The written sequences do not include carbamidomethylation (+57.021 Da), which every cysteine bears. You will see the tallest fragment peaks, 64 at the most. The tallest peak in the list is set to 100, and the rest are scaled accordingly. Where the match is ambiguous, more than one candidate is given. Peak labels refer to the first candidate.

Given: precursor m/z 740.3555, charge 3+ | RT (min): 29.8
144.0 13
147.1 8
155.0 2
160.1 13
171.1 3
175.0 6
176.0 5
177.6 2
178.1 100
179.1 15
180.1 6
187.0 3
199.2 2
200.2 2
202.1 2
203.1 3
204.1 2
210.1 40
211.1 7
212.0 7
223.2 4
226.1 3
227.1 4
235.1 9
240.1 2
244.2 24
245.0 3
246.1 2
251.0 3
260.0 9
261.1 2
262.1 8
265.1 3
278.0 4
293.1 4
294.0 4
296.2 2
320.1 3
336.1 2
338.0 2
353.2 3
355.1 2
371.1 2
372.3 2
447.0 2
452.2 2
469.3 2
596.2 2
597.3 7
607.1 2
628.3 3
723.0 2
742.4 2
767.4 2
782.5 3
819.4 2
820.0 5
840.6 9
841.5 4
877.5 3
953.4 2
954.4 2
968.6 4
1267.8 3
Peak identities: y_2 +PK (244.2); y_6 (628.3); y_8 +PD (840.6); y_9 +K (968.6); y_12 +GLE (1267.8); y_14 2+ +SE (742.4); y_16 2+ +GP (819.4); b_2 +SS (175.0); y_1 or a_2 (147.1); y_8 isotope (841.5)
Peptide call: SSYEDGPSEGLEKPDGQAKPK
P(correct): 99%
Modified residues: none
Chemical formula: C94H147N25O37
Error: +2.6 ppm
Backbone bonds with an ion: 8 of 20
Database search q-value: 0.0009
Precursor neutral mass: 2218.045 Da

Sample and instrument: Proteolysis was carried out with trypsin. The technique used to fragment the peptides was HCD. Low-resolution MS/MS; allow 0.5 m/z on fragment masses.